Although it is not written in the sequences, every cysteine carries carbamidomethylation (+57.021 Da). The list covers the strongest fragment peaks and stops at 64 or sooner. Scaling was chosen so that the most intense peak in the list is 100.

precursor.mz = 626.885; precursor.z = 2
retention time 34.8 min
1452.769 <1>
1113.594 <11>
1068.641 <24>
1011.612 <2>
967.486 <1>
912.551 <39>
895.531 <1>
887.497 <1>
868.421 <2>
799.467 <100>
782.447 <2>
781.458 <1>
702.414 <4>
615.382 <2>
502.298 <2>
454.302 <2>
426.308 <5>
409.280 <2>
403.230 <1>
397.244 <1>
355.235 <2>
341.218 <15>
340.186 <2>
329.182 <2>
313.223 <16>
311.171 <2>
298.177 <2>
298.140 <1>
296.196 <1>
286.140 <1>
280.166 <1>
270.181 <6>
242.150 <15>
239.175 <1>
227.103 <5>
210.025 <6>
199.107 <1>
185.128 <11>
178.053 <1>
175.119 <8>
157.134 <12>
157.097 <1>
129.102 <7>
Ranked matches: {"ALGVLPSLVLDR": "almost certain, 99%"}
Modified residues: none; Elemental formula: C57H101N15O16; Calculated mass: 1251.7551 Da; Matched intensity: 86%; Bond coverage: 9 of 11; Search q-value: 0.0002
Assigned peaks:
129.10 internal GV-CO
157.10 internal GV
157.13 a2
175.12 y1
185.13 b2
242.15 b3
270.18 internal LGV
280.17 internal LPS-H2O
298.18 internal LPS
313.22 a4
341.22 b4
397.24 internal VLPS
403.23 y3
426.31 a5
454.30 b5
502.30 y4
615.38 y5
702.41 y6
781.46 y7-H2O
782.45 y7-NH3
799.47 y7
895.53 y8-NH3
912.55 y8
1011.61 y9
1068.64 y10

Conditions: Organism of origin: Acanthamoeba castellanii str. Neff. The sample: strain: Neff; material: purified mature cyst walls. Digested with trypsin.